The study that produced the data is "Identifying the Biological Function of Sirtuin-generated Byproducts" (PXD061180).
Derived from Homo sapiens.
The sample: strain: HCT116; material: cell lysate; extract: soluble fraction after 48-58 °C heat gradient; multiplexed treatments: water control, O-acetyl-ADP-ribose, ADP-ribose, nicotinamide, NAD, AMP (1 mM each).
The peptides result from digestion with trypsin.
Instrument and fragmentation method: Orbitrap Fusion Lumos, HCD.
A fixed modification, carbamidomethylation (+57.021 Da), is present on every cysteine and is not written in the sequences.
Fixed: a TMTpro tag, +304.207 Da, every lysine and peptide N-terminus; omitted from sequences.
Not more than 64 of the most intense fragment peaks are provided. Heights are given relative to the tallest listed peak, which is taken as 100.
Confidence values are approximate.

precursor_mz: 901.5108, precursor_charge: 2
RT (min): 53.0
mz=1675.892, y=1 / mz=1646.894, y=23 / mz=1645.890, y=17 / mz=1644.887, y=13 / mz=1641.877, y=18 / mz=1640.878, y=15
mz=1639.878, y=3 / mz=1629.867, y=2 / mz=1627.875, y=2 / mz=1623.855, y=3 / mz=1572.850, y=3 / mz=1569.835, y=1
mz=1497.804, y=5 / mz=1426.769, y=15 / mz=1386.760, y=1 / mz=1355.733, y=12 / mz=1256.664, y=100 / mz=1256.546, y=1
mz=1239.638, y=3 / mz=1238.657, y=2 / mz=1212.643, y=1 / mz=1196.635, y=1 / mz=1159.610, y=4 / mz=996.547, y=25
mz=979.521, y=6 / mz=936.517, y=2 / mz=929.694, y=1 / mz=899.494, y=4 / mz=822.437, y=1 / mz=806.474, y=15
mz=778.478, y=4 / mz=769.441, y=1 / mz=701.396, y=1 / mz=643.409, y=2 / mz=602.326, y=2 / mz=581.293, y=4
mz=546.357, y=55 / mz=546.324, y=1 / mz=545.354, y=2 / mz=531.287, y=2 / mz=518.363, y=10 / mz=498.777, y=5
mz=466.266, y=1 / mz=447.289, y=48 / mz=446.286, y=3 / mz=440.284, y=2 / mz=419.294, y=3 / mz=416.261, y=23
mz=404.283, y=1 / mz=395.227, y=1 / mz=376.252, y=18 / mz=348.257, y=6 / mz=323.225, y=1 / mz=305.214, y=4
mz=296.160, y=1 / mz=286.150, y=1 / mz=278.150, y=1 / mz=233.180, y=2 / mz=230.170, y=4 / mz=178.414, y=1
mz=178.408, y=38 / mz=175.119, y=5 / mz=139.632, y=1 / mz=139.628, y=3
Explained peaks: y1 = 175.119, int PPT-H2O = 278.150, y2-NH3 = 286.150, int PPT = 296.160, tag ion = 305.214, a1 = 348.257, b1 = 376.252, int PPTV = 395.227, y3 = 416.261, a2 = 419.294, b2 = 447.289, int PPTVA = 466.266, y9++ = 498.777, a3 = 518.363, y4 = 531.287, b3 = 546.357, int PPTVAD = 581.293, y5 = 602.326, b4 = 643.409, y6 = 701.396, a5 = 778.478, b5 = 806.474, y8 = 899.494, y9-NH3 = 979.521, y9 = 996.547, y10 = 1159.610, y11-H2O = 1238.657, y11-NH3 = 1239.638, y11 = 1256.664, y12 = 1355.733, b11 = 1386.760, y13 = 1426.769
Putative peptide: AAVPYPPTVADLQR
Probability: 99%
Next best: none
Formula: C76[13C]7H133N19[15N]2O23 | Calculated monoisotopic mass: 1801.0059 Da | Matched intensity: 69% | Backbone bonds with an ion: 11 of 13 | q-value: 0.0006 | From protein: Mediator of RNA polymerase II transcription subunit 13-like (MED13L, Q71F56) | Observed mass: 1801.007 Da | Order taken from the database: P7-T8, L12-Q13